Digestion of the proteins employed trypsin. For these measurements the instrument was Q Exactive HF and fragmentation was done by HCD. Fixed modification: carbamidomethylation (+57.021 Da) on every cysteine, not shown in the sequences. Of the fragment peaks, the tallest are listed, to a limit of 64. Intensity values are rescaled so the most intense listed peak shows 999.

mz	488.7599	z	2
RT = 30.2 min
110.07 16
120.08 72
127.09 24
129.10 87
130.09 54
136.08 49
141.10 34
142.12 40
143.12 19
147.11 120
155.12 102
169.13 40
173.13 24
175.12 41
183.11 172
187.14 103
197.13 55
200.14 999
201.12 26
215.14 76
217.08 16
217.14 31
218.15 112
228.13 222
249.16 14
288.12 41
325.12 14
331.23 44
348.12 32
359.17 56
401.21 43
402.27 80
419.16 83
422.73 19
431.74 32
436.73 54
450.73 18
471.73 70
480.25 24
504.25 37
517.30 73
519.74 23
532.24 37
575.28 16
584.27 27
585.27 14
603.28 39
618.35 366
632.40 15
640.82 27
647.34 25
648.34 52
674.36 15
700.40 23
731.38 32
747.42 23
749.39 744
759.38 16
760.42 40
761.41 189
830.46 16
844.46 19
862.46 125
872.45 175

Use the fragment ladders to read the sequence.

From precursor m/z 488.7599 and charge 2+, the neutral mass comes to 975.505 Da.

The y ladder begins at 19.018 (water plus a proton) and is read from the C-terminus:
y1 147.11: +128.09 = K
y2 218.15: +71.04 = A
y3 331.23: +113.08 = L/I
y4 402.27: +71.04 = A
y5 517.30: +115.03 = D
y6 618.35: +101.05 = T
y7 749.39: +131.04 = M
y8 862.46: +113.07 = L/I
From the end of the y ladder to the whole peptide (MH+): 114.05 = N

b series, reading in from the N-terminus, initial value a proton (1.007):
b2 228.13: +227.12 = a gap, perhaps A + R, or L/I + N, or Q + V
b3 359.17: +131.04 = M

The peptide comes out as NLMTDALAK, calculated mass 975.506 Da. The mass differences alone cannot distinguish L from I.

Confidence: high
Peak labels:
* 129.10 = y1-H2O
* 130.09 = y1-NH3
* 147.11 = y1
* 200.14 = a2
* 201.12 = y2-NH3
* 217.08 = int(TD)
* 218.15 = y2
* 228.13 = b2
* 288.12 = int(TDA)
* 331.23 = y3
* 348.12 = int(MTD)
* 359.17 = b3
* 402.27 = y4
* 419.16 = int(MTDA)
* 422.73 = y8-H2O++
* 431.74 = y8++
* 517.30 = y5
* 618.35 = y6
* 731.38 = y7-H2O
* 749.39 = y7
* 844.46 = y8-H2O
* 862.46 = y8